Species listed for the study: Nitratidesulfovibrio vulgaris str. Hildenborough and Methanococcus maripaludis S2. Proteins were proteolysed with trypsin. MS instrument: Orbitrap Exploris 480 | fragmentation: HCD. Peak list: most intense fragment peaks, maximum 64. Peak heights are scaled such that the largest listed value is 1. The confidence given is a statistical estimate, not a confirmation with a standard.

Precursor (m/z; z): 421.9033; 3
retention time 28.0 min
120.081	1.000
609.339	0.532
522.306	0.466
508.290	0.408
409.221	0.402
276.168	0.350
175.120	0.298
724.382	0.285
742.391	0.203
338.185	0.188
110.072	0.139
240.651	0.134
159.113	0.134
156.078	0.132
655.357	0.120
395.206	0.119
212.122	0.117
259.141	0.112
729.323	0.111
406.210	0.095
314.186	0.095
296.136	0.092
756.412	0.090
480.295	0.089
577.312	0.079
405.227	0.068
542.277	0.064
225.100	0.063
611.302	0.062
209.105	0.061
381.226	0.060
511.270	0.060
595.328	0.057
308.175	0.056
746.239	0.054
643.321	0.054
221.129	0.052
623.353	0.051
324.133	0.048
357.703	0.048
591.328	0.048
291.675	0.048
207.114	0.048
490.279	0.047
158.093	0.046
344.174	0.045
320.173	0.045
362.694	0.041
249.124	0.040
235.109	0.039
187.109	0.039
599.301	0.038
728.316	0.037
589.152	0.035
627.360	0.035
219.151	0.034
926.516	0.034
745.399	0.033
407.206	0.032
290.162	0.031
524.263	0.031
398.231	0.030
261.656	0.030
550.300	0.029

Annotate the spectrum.
110.072 immonium H, 120.081 immonium F, 158.093 y1-NH3, 159.113 internal-SV-CO, 175.120 y1, 187.109 internal-SV, 207.114 internal-FS-CO, 209.105 internal-HA, 212.122 y3++, 221.129 internal-FT-CO, 225.100 internal-SH, 235.109 internal-FS, 249.124 internal-FT, 259.141 y2-NH3, 261.656 y4++, 276.168 y2, 296.136 internal-SHA, 308.175 internal-HAV, 320.173 b3-H2O, 338.185 b3, 362.694 b7-H2O++, 381.226 a4, 395.206 internal-SHAV, 405.227 y3-H2O, 406.210 y3-NH3, 409.221 b4, 480.295 a5, 490.279 b5-H2O, 508.290 b5, 522.306 y4, 591.328 y5-H2O, 609.339 y5, 627.360 a6, 655.357 b6, 724.382 b7-H2O, 742.391 b7, 756.412 y6, 926.516 y8

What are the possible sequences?
LSHAVFSVFTR [near certain]

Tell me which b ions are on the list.
b3, b4, b5, b6 and b7.